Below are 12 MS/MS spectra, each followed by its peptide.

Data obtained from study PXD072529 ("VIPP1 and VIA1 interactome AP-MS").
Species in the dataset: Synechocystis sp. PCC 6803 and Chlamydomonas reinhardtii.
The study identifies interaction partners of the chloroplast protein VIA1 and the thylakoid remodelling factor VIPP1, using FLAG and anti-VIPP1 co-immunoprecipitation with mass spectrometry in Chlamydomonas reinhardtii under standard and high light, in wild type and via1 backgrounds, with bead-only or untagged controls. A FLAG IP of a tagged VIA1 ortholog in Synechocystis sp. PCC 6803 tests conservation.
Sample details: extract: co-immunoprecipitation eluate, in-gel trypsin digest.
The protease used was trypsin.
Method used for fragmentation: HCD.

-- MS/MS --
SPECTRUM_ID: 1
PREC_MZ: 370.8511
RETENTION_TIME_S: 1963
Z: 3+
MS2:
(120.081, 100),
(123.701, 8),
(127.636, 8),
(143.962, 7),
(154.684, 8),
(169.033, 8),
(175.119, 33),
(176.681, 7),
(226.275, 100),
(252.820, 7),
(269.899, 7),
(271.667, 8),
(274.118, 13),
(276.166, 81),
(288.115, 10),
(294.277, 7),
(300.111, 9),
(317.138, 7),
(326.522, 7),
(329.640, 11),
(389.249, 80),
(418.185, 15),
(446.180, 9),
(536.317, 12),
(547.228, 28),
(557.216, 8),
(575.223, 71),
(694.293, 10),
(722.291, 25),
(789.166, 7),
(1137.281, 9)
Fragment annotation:
120.08 imm. F
175.12 y1
276.17 y2
288.12 b4++
300.11 b2-NH3
317.14 b2
389.25 y3
446.18 b3
536.32 y4
547.23 a4
557.22 b4-H2O
575.22 b4
694.29 a5
722.29 b5
Candidate: C[+57.0215]REEFLTR
Assignment confidence: very strong, 99%
PTMs: carbamidomethylation on C1
Share of listed intensity explained: 67%
Bonds covered: 6 of 7
Protein: Ribosomal protein L21 (CHLRE_06g278135v5, A0A2K3DNY1)
Position in protein: 101-108
Neutral mass: 1109.531 Da

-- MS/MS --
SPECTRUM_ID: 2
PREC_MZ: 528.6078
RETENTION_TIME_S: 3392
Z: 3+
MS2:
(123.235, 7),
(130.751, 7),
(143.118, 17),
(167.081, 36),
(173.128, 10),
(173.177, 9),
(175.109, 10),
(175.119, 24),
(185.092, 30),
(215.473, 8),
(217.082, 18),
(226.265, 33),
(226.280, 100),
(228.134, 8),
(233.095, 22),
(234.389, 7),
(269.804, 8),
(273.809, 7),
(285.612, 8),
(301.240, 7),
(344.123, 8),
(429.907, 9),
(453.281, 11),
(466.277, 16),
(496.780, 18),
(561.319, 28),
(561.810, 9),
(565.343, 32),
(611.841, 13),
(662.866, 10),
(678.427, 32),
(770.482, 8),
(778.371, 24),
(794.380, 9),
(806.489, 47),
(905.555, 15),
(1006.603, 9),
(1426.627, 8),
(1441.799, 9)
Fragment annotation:
175.12 y1
233.10 a2
344.12 b3-H2O
453.28 y7++
466.28 y3
561.32 y9++
565.34 y4
611.84 y10++
678.43 y5
806.49 y6
905.56 y7
1006.60 y8
Candidate: EMTTDTVQIVYKR
Assignment confidence: very strong, 99%
PTMs: none
Share of listed intensity explained: 37%
Bonds covered: 9 of 12
Protein: Sigma 54 modulation/S30EA ribosomal protein C-terminal domain-containing protein (CHLRE_05g237450v5, A0A2K3DSW0)
Position in protein: 259-271
Neutral mass: 1582.802 Da

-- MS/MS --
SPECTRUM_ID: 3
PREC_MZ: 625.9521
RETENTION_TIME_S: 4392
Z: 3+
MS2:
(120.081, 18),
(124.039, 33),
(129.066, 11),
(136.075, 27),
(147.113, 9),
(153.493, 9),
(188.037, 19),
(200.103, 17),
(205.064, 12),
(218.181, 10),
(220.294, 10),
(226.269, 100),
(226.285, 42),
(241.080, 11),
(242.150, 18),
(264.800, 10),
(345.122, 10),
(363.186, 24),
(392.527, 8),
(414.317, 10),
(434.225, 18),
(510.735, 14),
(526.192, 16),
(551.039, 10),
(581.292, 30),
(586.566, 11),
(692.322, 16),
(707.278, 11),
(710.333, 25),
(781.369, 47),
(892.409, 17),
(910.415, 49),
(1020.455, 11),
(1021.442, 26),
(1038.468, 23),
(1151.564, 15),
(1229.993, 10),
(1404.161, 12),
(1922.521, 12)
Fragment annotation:
120.08 imm. F
136.08 imm. Y
147.11 y1
200.10 internal AQ
205.06 b2
242.15 internal QL
345.12 b4-H2O
363.19 y3
434.23 y4
510.74 y9-H2O++
526.19 b5
581.29 y5
692.32 y6-H2O
707.28 b7-H2O
710.33 y6
781.37 y7
892.41 y8-H2O
910.42 y8
1020.46 y9-H2O
1021.44 y9-NH3
1038.47 y9
1151.56 y10
Candidate: GM[+15.9949]SAYAQLQEAEFASEK
Assignment confidence: very strong, 99%
PTMs: oxidation on M2
Share of listed intensity explained: 58%
Bonds covered: 11 of 16
Neutral mass: 1874.834 Da

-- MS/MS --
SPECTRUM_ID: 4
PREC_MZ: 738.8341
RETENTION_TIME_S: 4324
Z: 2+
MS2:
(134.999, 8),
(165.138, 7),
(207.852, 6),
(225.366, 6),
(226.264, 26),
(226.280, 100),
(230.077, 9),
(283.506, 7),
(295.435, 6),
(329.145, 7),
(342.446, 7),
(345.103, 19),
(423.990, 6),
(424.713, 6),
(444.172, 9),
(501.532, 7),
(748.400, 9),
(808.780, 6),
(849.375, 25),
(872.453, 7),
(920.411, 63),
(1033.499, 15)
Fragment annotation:
329.15 b3
345.10 internal DND
444.17 b4
849.38 y7
920.41 y8
1033.50 y9
Candidate: VDNDIAGMDLEER
Assignment confidence: strong, 90%
PTMs: none
Share of listed intensity explained: 38%
Bonds covered: 4 of 12
Protein: Rubisco LSMT substrate-binding domain-containing protein (CHLRE_09g388500v5, A0A2K3DDP1)
Position in protein: 58-70
Neutral mass: 1475.654 Da

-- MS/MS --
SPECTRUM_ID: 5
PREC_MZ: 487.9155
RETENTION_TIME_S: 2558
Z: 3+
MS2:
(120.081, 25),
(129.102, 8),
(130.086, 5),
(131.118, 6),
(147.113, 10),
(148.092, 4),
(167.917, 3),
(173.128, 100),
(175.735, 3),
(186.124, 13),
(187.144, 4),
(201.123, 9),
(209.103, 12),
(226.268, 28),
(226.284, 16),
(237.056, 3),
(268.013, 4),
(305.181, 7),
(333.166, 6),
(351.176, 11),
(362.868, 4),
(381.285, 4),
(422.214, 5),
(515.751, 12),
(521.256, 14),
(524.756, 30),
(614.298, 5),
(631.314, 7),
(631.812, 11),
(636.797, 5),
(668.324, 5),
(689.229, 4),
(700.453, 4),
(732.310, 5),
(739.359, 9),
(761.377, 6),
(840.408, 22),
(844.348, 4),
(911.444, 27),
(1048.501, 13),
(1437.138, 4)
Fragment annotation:
120.08 imm. F
129.10 y1-H2O
130.09 y1-NH3
147.11 y1
173.13 a2
201.12 b2
209.10 y4-NH3++
305.18 y3
351.18 internal NVH
422.21 internal NVHA
515.75 y10-H2O++
521.26 y5
524.76 y10++
631.31 y12++
631.81 y12++ isotope
668.32 y6
739.36 y7
840.41 y8
911.44 y9
1048.50 y10
Candidate: SLNVHATAFSESAK
Assignment confidence: very strong, 99%
PTMs: none
Share of listed intensity explained: 71%
Bonds covered: 9 of 13
Protein: Large ribosomal subunit protein uL15/eL18 domain-containing protein (CHLRE_14g612450v5, A0A2K3CXF2)
Position in protein: 159-172
Neutral mass: 1460.725 Da

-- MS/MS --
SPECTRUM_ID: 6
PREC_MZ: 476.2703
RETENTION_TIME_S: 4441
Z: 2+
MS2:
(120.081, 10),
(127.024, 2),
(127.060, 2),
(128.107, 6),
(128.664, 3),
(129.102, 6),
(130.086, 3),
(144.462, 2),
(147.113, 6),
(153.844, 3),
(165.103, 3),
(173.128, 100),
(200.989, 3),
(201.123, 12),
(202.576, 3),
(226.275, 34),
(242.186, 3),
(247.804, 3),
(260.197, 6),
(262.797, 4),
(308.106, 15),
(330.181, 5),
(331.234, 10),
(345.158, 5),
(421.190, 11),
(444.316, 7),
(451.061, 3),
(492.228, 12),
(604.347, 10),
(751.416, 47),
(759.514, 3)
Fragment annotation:
120.08 imm. F
129.10 y1-H2O
130.09 y1-NH3
147.11 y1
173.13 a2
201.12 b2
242.19 y2-H2O
260.20 y2
308.11 internal FC[+57.0215]
330.18 b3-H2O
331.23 y3
345.16 internal C[+57.0215]IA
421.19 internal FC[+57.0215]I
444.32 y4
492.23 internal FC[+57.0215]IA
604.35 y5
751.42 y6
Candidate: TVFC[+57.0215]IALK
Assignment confidence: very strong, 99%
PTMs: carbamidomethylation on C4
Share of listed intensity explained: 79%
Bonds covered: 6 of 7
Neutral mass: 950.526 Da

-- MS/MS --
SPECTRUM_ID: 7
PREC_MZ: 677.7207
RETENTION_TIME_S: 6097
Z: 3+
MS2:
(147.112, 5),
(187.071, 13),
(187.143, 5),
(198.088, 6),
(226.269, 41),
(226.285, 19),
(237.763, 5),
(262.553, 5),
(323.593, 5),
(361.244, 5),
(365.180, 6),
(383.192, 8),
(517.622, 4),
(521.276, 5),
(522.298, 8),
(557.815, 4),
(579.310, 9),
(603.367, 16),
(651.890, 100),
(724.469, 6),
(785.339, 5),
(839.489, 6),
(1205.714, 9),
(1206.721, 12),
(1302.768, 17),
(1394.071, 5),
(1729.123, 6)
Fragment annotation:
147.11 y1
187.07 b2
361.24 y3
383.19 b4-H2O
579.31 internal PPGLVD
603.37 y11++
651.89 y12++
724.47 y6
839.49 y7
1205.71 y11
1206.72 y11 isotope
1302.77 y12
Candidate: EGLTASGLPPGLVDHILTLK
Assignment confidence: strong, 90%
PTMs: none
Share of listed intensity explained: 61%
Bonds covered: 7 of 19
Protein: Uncharacterized protein (CHLRE_03g165976v5, A0A2K3DWQ3)
Position in protein: 49-68
Neutral mass: 2030.140 Da

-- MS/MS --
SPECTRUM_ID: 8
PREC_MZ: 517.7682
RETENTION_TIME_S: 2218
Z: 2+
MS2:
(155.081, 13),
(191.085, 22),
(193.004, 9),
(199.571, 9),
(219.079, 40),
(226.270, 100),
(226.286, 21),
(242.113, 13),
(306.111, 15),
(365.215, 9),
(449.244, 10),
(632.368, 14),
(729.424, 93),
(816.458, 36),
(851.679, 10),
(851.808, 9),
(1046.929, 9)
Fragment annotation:
155.08 b2-CH4SO
191.09 a2
219.08 b2
242.11 b3-CH4SO
306.11 b3
365.22 y7++
632.37 y6
729.42 y7
816.46 y8
Candidate: M[+15.9949]ASPISSVAR
Assignment confidence: strong, 90%
PTMs: oxidation on M1
Share of listed intensity explained: 59%
Bonds covered: 3 of 9
Protein: RRM domain-containing protein (CHLRE_12g544050v5, A0A2K3D6P2)
Position in protein: 486-495
Neutral mass: 1033.522 Da

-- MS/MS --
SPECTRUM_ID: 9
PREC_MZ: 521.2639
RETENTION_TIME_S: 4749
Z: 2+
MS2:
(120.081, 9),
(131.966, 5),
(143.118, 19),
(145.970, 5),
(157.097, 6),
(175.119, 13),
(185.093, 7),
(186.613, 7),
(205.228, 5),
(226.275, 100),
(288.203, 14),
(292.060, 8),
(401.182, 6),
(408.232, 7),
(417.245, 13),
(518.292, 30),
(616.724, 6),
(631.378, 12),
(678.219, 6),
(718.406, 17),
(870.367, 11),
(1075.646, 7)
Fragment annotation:
175.12 y1
288.20 y2
408.23 y7++
417.25 y3
518.29 y4
631.38 y5
718.41 y6
Candidate: [-17.0265]-QDPSLTELR
Assignment confidence: very strong, 99%
PTMs: cyclisation to pyroglutamate on the N-terminus
Share of listed intensity explained: 34%
Bonds covered: 7 of 8
Protein: Rubisco LSMT substrate-binding domain-containing protein (CHLRE_09g388500v5, A0A2K3DDP1)
Position in protein: 641-649
Neutral mass: 1040.513 Da

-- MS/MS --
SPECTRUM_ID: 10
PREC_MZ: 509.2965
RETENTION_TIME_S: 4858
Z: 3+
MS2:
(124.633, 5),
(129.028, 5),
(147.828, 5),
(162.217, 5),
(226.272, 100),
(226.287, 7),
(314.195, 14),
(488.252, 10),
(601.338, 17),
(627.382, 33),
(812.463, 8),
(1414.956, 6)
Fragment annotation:
314.20 y6++
488.25 b4
601.34 b5
627.38 y6
812.46 y8
Candidate: M[+15.9949]VLQLLGQPAAQLK
Assignment confidence: strong, 90%
PTMs: oxidation on M1
Share of listed intensity explained: 38%
Bonds covered: 4 of 13
Protein: Uncharacterized protein (CHLRE_06g301450v5, A0A2K3DR01)
Position in protein: 431-444
Neutral mass: 1524.868 Da

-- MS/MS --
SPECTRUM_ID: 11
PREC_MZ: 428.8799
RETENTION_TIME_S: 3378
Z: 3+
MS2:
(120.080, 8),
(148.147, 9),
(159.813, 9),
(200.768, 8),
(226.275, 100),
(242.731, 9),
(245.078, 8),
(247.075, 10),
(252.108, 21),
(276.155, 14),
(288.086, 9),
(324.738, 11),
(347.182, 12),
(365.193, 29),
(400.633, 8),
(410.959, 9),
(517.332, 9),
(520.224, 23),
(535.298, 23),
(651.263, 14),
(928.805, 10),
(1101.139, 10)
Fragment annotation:
252.11 b2
276.16 y2
347.18 b3-H2O
365.19 b3
520.22 y4
535.30 b5
651.26 y5
Candidate: HNLLGVMDEEK
Assignment confidence: very strong, 99%
PTMs: none
Share of listed intensity explained: 37%
Bonds covered: 6 of 10
Neutral mass: 1283.618 Da

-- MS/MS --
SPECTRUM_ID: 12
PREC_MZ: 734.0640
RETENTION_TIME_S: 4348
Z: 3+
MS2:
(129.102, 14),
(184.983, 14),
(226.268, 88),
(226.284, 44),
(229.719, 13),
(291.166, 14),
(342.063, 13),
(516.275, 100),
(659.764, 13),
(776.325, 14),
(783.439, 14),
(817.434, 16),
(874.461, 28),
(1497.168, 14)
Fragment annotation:
129.10 y1-H2O
291.17 y3
516.28 y5
783.44 b7
817.43 y8
874.46 y9
Candidate: IKLNQGELSTELGSTIPQSGK
Assignment confidence: strong, 90%
PTMs: none
Share of listed intensity explained: 47%
Bonds covered: 5 of 20
Protein: DNA-directed RNA polymerase subunit beta'' (rpoC2, Q7PCJ6)
Position in protein: 2096-2116
Neutral mass: 2199.170 Da